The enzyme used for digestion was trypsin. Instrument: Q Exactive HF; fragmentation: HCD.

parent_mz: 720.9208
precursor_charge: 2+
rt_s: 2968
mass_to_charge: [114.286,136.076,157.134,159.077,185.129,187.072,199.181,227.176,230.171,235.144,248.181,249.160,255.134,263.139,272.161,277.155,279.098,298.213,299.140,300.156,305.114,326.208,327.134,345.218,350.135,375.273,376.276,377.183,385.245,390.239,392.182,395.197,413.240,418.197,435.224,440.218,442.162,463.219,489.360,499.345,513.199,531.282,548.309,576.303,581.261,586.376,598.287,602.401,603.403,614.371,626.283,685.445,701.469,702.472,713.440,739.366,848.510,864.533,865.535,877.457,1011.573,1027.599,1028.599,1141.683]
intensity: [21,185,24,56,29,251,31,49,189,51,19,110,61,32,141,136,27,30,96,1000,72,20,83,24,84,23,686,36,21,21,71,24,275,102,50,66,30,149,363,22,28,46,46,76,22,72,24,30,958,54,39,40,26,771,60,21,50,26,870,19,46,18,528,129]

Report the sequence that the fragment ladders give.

Since the precursor at m/z 720.9208 has charge 2+, its neutral mass is 1439.827 Da.

y ladder, starting at 19.018 for water plus a proton, read from the C-terminus:
y1 376.276: +357.258 = K(+229.16)
y2 489.360: +113.084 = L/I
y3 603.403: +114.043 = N
y4 702.472: +99.069 = V
y5 865.535: +163.063 = Y
y6 1028.599: +163.064 = Y
y7 1141.683: +113.084 = L/I
Last y ion to whole peptide (MH+): 299.15 = a gap that could be L/I + W

b series, N-terminal end first, starting from the mass of a proton (1.007):
b 187.072: +186.065 = a gap that could be W, or A + D, or E + G
b 300.156: +113.084 = L/I
b 413.240: +113.084 = L/I
b 576.303: +163.063 = Y
b 739.366: +163.063 = Y

Partial sequence: {186.065}LLYYVNLK[+229.1629]. L is written for L/I.

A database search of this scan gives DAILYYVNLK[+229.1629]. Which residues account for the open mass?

Gap 186.065 -> DA (186.064)
The whole peptide comes to 1439.823 Da, against 1439.827 measured.

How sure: 0.99
Ion assignments: 300.156 b3, 603.403 y3, 865.535 y5, 702.472 y4, 376.276 y1, 1028.599 y6, 489.360 y2, 413.240 b4, 187.072 b2, 230.171 cleaved tag, 136.076 Imm-Y, 272.161 a3, 277.155 int. LY, 1141.683 y7, 249.160 int. LY-CO, 299.140 int. YY-CO, 327.134 int. YY, 576.303 b5, 586.376 y3-NH3, 440.218 int. LYY, 159.077 a2, 235.144 int. YV-CO, 848.510 y5-NH3, 227.176 int. IL, 548.309 a5, 1011.573 y6-NH3, 685.445 y4-NH3, 377.183 int. YVN, 263.139 int. YV, 199.181 int. IL-CO, 298.213 int. AIL, 185.129 int. AI, 157.134 int. AI-CO, 739.366 b6, 390.239 int. ILY, 385.245 a4